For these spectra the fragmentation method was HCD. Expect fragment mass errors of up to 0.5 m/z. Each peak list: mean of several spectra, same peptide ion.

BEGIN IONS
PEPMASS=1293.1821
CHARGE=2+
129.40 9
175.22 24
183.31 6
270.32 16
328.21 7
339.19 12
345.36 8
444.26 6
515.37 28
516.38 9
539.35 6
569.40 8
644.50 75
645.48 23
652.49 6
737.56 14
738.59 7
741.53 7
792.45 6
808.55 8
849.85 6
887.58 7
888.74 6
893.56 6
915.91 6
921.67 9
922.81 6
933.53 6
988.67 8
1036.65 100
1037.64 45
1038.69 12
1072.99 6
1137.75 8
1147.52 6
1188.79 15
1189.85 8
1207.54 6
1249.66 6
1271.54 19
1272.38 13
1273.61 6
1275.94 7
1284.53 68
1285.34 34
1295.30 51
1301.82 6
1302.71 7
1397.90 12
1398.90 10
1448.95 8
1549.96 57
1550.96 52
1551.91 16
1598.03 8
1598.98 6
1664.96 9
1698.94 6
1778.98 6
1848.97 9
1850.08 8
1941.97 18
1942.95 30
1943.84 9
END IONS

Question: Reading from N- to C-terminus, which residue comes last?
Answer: Arginine, R.

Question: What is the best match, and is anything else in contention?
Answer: [+42.0106]-ARPLQEAIDTFISITGADEAVAVR (0.99)

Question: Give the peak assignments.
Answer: 175.22 y1 | 270.32 b2 | 328.21 y3-NH3 | 339.19 a3 | 345.36 y3 | 515.37 y5 | 516.38 y5 isotope | 644.50 y6 | 645.48 y6 isotope | 737.56 b6 | 738.59 b6 isotope | 741.53 y7-H2O | 808.55 b7 | 887.58 y9 | 893.56 a8 | 921.67 b8 | 922.81 b8 isotope | 988.67 y10 | 1036.65 b9 | 1037.64 b9 isotope | 1137.75 b10 | 1188.79 y12 | 1189.85 y12 isotope | 1284.53 parent-H2O++ | 1301.82 y13 | 1397.90 b12 | 1398.90 b12 isotope | 1448.95 y14 | 1549.96 y15 | 1550.96 y15 isotope | 1598.03 b14 | 1598.98 b14 isotope | 1664.96 y16 | 1698.94 b15 | 1848.97 y18 | 1850.08 y18 isotope | 1941.97 b18